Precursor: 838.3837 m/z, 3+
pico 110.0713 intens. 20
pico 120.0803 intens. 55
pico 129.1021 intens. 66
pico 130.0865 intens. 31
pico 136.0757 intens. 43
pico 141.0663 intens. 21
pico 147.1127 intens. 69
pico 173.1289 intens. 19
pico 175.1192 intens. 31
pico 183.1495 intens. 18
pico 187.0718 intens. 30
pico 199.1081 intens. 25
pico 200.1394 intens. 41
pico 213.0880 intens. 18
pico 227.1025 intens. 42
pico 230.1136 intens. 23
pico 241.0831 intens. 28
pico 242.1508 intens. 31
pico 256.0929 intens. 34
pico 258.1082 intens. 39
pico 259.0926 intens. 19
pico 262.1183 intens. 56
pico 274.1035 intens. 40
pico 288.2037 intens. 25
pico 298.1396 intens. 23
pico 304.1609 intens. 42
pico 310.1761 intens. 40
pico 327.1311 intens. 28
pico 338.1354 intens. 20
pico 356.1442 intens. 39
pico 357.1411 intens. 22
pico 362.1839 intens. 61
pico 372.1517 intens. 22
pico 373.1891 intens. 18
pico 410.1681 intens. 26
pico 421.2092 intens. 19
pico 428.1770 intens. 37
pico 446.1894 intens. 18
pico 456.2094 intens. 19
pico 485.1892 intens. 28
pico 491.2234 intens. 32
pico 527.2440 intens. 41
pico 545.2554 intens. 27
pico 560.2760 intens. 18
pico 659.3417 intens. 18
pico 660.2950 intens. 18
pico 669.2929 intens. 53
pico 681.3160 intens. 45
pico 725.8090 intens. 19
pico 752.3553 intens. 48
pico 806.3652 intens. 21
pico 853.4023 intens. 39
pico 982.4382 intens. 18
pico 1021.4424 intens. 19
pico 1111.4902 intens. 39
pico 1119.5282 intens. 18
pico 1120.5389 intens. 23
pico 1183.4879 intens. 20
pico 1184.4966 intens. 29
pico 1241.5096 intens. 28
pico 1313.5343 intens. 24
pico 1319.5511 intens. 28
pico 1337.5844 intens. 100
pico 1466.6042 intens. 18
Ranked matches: {"ADSATVFNIQEPEEETANQEYK": 0.99}
Calculated monoisotopic mass: 2512.1242 Da
Matched intensity: 66%
Bonds covered: 13 of 21
Taxon: Homo sapiens
Order not fixed by the main ion series: A1-D2, A4-T5, F7-N8, I9-E11, P12-E13, N18-E20
Marked peaks:
pico 110.0713 intens. 20 n/a
pico 120.0803 intens. 55 imm(F)
pico 129.1021 intens. 66 y1-H2O+
pico 130.0865 intens. 31 y1-NH3+
pico 136.0757 intens. 43 imm(Y)
pico 141.0663 intens. 21 n/a
pico 147.1127 intens. 69 y1+
pico 173.1289 intens. 19 n/a
pico 175.1192 intens. 31 n/a
pico 183.1495 intens. 18 n/a
pico 187.0718 intens. 30 b2+
pico 199.1081 intens. 25 EP-CO internal
pico 200.1394 intens. 41 n/a
pico 213.0880 intens. 18 n/a
pico 227.1025 intens. 42 EP internal
pico 230.1136 intens. 23 QE-CO internal
pico 241.0831 intens. 28 EE-H2O internal
pico 242.1508 intens. 31 IQ internal
pico 256.0929 intens. 34 b3-H2O+
pico 258.1082 intens. 39 QE internal
pico 259.0926 intens. 19 EE internal
pico 262.1183 intens. 56 FN internal
pico 274.1035 intens. 40 b3+
pico 288.2037 intens. 25 n/a
pico 298.1396 intens. 23 n/a
pico 304.1609 intens. 42 n/a
pico 310.1761 intens. 40 y2+
pico 327.1311 intens. 28 b4-H2O+
pico 338.1354 intens. 20 EPE-H2O internal
pico 356.1442 intens. 39 EPE internal
pico 357.1411 intens. 22 n/a
pico 362.1839 intens. 61 n/a
pico 372.1517 intens. 22 NQE internal
pico 373.1891 intens. 18 n/a
pico 410.1681 intens. 26 n/a
pico 421.2092 intens. 19 y3-H2O+
pico 428.1770 intens. 37 b5-H2O+
pico 446.1894 intens. 18 b5+
pico 456.2094 intens. 19 n/a
pico 485.1892 intens. 28 EPEE internal
pico 491.2234 intens. 32 n/a
pico 527.2440 intens. 41 b6-H2O+
pico 545.2554 intens. 27 b6+
pico 560.2760 intens. 18 n/a
pico 659.3417 intens. 18 n/a
pico 660.2950 intens. 18 y11-H2O++
pico 669.2929 intens. 53 y11++
pico 681.3160 intens. 45 y5+
pico 725.8090 intens. 19 n/a
pico 752.3553 intens. 48 y6+
pico 806.3652 intens. 21 b8+
pico 853.4023 intens. 39 y7+
pico 982.4382 intens. 18 y8+
pico 1021.4424 intens. 19 n/a
pico 1111.4902 intens. 39 y9+
pico 1119.5282 intens. 18 n/a
pico 1120.5389 intens. 23 n/a
pico 1183.4879 intens. 20 n/a
pico 1184.4966 intens. 29 n/a
pico 1241.5096 intens. 28 n/a
pico 1313.5343 intens. 24 n/a
pico 1319.5511 intens. 28 n/a
pico 1337.5844 intens. 100 y11+
pico 1466.6042 intens. 18 n/a

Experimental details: Sample species: Homo sapiens. Conditions of this sample: clinical group: histologically normal; time: adult; material: prostate; extract: basic reversed-phase peptide fractionation; method: basic reversed-phase fractionation, LTQ Orbitrap Elite; fraction: 21. Acquired with HCD fragmentation.